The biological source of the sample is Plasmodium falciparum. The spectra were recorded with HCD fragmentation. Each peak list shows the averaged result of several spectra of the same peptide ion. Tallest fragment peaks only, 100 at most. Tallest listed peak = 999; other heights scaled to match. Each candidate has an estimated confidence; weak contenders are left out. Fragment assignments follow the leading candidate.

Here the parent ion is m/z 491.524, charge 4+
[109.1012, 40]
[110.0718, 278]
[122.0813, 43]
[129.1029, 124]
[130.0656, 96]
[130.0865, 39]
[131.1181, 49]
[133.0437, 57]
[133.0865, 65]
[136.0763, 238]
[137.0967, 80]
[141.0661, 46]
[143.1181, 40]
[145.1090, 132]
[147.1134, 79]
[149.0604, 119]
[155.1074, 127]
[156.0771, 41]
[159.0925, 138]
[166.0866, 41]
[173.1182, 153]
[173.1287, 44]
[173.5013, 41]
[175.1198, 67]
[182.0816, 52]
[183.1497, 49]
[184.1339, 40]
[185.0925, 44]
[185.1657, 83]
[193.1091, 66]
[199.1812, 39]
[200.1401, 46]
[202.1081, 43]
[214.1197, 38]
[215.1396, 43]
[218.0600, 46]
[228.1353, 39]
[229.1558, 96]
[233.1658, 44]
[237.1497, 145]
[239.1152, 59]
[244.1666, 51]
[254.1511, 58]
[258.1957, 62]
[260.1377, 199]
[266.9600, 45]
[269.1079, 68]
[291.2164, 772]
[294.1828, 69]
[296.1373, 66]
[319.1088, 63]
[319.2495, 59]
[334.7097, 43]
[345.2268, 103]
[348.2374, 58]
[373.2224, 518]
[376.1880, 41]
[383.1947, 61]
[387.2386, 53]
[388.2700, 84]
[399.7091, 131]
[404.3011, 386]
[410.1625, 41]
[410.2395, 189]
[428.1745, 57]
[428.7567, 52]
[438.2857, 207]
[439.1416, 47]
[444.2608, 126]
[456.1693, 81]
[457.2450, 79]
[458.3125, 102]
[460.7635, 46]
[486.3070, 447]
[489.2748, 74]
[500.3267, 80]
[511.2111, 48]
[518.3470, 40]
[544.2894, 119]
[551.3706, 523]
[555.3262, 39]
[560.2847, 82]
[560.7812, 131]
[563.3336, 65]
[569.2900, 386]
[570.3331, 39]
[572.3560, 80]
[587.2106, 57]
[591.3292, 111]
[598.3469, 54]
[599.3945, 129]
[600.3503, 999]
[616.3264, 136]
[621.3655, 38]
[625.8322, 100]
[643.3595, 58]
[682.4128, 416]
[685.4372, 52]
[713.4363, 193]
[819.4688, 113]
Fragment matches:
600.3503 b4
291.2164 y1
551.3706 y3
373.2224 b2
486.3070 b3
682.4128 y4
404.3011 y2
569.2900 y8++
110.0718 imm(H)
260.1377 b1
713.4363 b5
410.2395 y5++
145.1090 intact tag
560.7812 y8-NH3++
819.4688 y5
345.2268 a2
458.3125 a3
625.8322 y9++
560.2847 y8-H2O++
456.1693 internal-C[+57.0215]GTH
572.3560 a4
489.2748 y7++
269.1079 internal-HM
296.1373 internal-GTH
319.1088 internal-C[+57.0215]GT
239.1152 internal-TH
133.0437 imm(C(cam))
685.4372 a5
200.1401 internal-IN-CO
460.7635 y6++
218.0600 internal-C[+57.0215]G
228.1353 internal-IN
Sequence: [+144.1021]-DLINILC[+57.0215]GTHMFLK[+144.1021]
Confidence in the match: 0.99
Theoretical neutral mass: 1962.0674 Da; Explained intensity: 58%; Bonds covered: 13 of 13; Order not fixed by the main ion series: none